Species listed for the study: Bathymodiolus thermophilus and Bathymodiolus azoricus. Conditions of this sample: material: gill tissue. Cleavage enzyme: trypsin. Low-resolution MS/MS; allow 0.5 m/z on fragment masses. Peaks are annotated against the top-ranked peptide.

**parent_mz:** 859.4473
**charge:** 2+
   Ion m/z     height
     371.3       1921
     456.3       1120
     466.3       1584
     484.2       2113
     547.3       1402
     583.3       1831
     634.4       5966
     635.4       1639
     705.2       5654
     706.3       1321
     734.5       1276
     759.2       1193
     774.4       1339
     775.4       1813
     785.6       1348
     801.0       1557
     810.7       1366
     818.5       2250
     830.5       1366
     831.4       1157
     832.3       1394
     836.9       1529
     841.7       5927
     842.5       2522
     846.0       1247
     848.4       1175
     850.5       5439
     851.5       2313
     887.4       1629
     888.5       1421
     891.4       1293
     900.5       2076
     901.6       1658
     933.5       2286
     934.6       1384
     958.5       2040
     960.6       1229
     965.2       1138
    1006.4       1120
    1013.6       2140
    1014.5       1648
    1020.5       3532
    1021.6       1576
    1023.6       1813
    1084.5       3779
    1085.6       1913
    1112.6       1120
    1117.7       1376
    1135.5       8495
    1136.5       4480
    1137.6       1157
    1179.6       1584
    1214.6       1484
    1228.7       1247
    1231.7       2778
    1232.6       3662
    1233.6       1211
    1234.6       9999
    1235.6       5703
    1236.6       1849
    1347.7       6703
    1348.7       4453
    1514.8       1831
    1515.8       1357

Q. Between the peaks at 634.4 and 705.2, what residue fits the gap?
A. A gap of 70.8 fits alanine (A), residue mass 71.0.

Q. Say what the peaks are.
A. 547.3 = y_5; 634.4 = y_6 +S; 705.2 = y_7 +A; 818.5 = y_8 +I; 933.5 = y_9 +D; 1020.5 = y_10 +S; 1135.5 = y_11 +D; 1234.6 = y_12 +V; 1347.7 = y_13 +I; 371.3 = b_4; 484.2 = b_5 +I; 583.3 = b_6 +V; 900.5 = b_9 +DSD; 1013.6 = b_10 +I; 1084.5 = b_11 +A; 1514.8 = b_15; 466.3 = b_5-H2O; 456.3 = a_5; 850.5 = parent-H2O²⁺; 635.4 = y_6 13C; 706.3 = y_7 13C; 934.6 = y_9 13C; 1014.5 = b_10 13C; 1021.6 = y_10 13C; 1085.6 = b_11 13C; 1136.5 = y_11 13C; 1235.6 = y_12 13C; 1348.7 = y_13 13C; 1515.8 = b_15 13C

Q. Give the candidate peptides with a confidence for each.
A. EAAVIVDSDIASTELGK - 99%

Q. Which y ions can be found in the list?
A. y5, y6, y7, y8, y9, y10, y11, y12 and y13.

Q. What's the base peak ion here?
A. The ion y_12 gives the peak at m/z 1234.6; it corresponds to the last 12 residues (VDSDIASTELGK), charge 1+.